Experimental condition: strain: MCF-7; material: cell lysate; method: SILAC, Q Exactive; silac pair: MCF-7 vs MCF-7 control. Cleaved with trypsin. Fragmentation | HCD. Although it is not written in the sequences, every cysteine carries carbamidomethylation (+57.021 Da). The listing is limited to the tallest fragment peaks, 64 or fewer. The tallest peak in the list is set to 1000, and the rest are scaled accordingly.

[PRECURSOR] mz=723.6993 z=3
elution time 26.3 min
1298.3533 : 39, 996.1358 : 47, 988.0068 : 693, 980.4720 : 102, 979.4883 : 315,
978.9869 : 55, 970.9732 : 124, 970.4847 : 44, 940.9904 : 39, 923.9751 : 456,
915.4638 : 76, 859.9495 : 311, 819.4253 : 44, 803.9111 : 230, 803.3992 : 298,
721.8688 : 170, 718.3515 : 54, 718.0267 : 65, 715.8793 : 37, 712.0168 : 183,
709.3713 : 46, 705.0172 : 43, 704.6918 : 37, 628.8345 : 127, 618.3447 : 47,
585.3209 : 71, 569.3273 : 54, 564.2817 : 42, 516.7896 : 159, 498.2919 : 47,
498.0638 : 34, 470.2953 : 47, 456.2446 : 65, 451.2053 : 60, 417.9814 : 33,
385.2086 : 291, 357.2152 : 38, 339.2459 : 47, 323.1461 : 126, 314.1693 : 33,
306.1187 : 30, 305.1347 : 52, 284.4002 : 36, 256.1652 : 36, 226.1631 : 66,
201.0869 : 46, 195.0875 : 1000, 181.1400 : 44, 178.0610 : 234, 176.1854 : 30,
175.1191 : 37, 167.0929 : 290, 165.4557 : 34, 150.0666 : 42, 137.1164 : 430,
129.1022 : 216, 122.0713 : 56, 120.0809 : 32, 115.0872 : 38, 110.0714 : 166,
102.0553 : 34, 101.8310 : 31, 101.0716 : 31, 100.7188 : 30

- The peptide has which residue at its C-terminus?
  Arginine, written R.

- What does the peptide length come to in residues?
  Residue count: 18.

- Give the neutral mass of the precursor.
  2168.076 Da. Working: subtract the proton mass 1.00728 from the m/z, then multiply by 3.

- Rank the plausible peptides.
  GHQQLYWSHPRKFGQGSR
How sure: 99%

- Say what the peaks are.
  * 101.07 = imm(Q)
* 110.07 = imm(H)
* 120.08 = imm(F)
* 167.09 = a2
* 175.12 = y1
* 195.09 = b2
* 305.13 = b3-H2O
* 306.12 = b3-NH3
* 323.15 = b3
* 451.21 = b4
* 516.79 = y9++
* 585.32 = y10++
* 628.83 = y11++
* 704.69 = y17+++
* 718.03 = p-NH3+++
* 721.87 = y12++
* 803.40 = y13++
* 859.95 = y14++
* 915.46 = y15-NH3++
* 923.98 = y15++
* 979.49 = y16-NH3++
* 988.01 = y16++